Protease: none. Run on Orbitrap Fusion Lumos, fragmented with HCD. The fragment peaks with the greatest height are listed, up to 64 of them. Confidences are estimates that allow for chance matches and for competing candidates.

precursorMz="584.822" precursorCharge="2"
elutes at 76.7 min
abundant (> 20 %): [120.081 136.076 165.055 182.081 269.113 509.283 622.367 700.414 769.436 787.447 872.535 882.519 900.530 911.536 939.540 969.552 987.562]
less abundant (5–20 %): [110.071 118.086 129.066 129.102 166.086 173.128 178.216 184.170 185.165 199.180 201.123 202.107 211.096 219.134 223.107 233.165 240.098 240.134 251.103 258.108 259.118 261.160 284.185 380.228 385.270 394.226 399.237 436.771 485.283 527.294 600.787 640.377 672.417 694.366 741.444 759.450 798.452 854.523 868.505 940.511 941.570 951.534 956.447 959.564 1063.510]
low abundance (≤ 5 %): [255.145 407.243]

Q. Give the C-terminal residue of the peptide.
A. Tyrosine (Y).

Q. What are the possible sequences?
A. EQIRIFLSY
Reliability: 99%

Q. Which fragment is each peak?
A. 120.08 is imm. F, 136.08 is imm. Y, 173.13 is LS-CO internal, 182.08 is y1, 201.12 is LS internal, 233.17 is IF-CO internal, 240.10 is b2-H2O, 251.10 is y2-H2O, 255.15 is b4-H2O++, 258.11 is b2, 261.16 is IF internal, 269.11 is y2, 394.23 is b6++, 485.28 is b8-H2O++, 509.28 is b4-H2O, 527.29 is b4, 622.37 is b5-H2O, 640.38 is b5, 759.45 is a6, 769.44 is b6-H2O, 787.45 is b6, 798.45 is y6, 872.54 is a7, 882.52 is b7-H2O, 900.53 is b7, 911.54 is y7, 959.56 is a8, 969.55 is b8-H2O, 987.56 is b8

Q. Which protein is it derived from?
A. Sodium/nucleoside cotransporter 1 (SLC28A1, O00337), residues 236 to 244.

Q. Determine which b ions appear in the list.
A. b2, b4, b5, b6, b7 and b8.

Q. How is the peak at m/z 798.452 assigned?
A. The ion observed at m/z 798.452 is y6. It represents the last 6 residues (RIFLSY), charge 1+.

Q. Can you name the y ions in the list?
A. y1, y2, y6 and y7.